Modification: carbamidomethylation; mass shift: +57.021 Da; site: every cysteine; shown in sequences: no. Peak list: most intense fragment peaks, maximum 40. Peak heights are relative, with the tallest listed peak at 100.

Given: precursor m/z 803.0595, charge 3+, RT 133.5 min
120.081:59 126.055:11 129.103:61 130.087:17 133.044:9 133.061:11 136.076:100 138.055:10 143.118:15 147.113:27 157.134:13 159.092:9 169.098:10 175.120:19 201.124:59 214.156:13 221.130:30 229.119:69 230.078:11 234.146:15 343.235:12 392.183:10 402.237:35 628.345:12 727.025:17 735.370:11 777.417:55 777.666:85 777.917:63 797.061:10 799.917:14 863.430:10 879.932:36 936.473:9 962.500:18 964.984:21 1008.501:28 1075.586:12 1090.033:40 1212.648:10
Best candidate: VEYSGICGTDLHIVQGEFPASK (confidence 99%)
Error: +1.7 ppm
Explained intensity: 66%
Backbone bonds with an ion: 14 of 21
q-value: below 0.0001
Protein: Zinc-containing alcohol dehydrogenase (732960, Q1HPY0)
Location: 34-55
Species: Bombyx mori
Measured neutral mass: 2406.157 Da
Peak assignments:
120.081 imm F
129.103 y1-H2O
130.087 y1-NH3
133.044 imm C(cam)
136.076 imm Y
147.113 y1
169.098 internal PA
201.124 a2
229.119 b2
234.146 y2
392.183 b3
402.237 y4
727.025 y20³⁺
735.370 y7
797.061 precursor-H2O³⁺
799.917 y15²⁺
863.430 y8
879.932 y16²⁺
936.473 y17²⁺
962.500 y9
964.984 y18²⁺
1008.501 y19²⁺
1075.586 y10
1090.033 y20²⁺
1212.648 y11

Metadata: The sample derives from Bombyx mori. Recorded for this sample: extract: HILIC glycopeptide enrichment, trypsin in-solution digest. Peptides were produced with trypsin as the protease. Run on Q Exactive HF, fragmented with HCD.